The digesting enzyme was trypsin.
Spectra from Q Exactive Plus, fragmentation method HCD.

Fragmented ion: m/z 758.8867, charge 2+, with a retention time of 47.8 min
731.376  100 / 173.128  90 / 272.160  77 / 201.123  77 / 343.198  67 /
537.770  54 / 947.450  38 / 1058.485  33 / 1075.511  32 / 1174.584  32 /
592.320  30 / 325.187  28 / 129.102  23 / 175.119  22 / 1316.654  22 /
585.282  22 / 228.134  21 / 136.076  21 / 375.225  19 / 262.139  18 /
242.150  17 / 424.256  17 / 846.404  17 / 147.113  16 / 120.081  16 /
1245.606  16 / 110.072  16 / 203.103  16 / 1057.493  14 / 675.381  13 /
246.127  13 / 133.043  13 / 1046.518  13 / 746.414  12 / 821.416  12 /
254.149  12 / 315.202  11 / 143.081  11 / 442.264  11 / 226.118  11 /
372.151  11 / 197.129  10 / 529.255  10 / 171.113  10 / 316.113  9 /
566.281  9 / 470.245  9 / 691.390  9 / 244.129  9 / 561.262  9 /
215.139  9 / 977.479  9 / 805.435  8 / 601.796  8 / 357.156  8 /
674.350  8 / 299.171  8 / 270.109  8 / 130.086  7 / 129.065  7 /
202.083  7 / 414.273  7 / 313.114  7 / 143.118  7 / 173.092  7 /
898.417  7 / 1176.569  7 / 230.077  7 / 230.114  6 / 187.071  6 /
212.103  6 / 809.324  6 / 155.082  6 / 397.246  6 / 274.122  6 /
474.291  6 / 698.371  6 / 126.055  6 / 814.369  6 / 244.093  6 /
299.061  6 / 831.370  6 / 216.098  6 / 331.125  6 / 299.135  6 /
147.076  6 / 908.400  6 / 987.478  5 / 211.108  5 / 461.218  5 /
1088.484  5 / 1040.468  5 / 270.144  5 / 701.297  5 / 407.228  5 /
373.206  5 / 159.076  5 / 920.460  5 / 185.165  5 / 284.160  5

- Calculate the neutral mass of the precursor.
  M = (m/z − 1.00728) × 2 = 1515.759 Da.

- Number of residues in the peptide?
  It contains 14 residues.

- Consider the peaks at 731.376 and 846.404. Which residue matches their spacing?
  The difference is 115.028, which corresponds to aspartate (D), residue mass 115.027.

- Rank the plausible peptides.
  - TVAAVQTDPC[Carbamidomethyl]VIDK - 0.99

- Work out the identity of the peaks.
  731.376 y6; 173.128 a2; 272.160 b3; 201.123 b2; 343.198 b4; 947.450 y8; 1058.485 y9-17; 1075.511 y9; 1174.584 y10; 325.187 b4-18; 129.102 y1-18; 1316.654 y12; 228.134 internal VQ; 375.225 y3; 262.139 y2; 242.150 internal VAA; 424.256 b5-18; 846.404 y7; 147.113 y1; 1245.606 y11; 1057.493 y9-18; 133.043 C(cam) immonium; 254.149 b3-18; 315.202 a4; 143.081 internal AA; 442.264 b5; 529.255 y9-18^2+; 171.113 internal VA; 470.245 internal PC[Carbamidomethyl]VI; 244.129 y2-18; 299.171 internal AVQ; 130.086 y1-17; 414.273 a5; 143.118 internal VA-28; 230.114 internal QT; 212.103 internal QT-18; 474.291 y4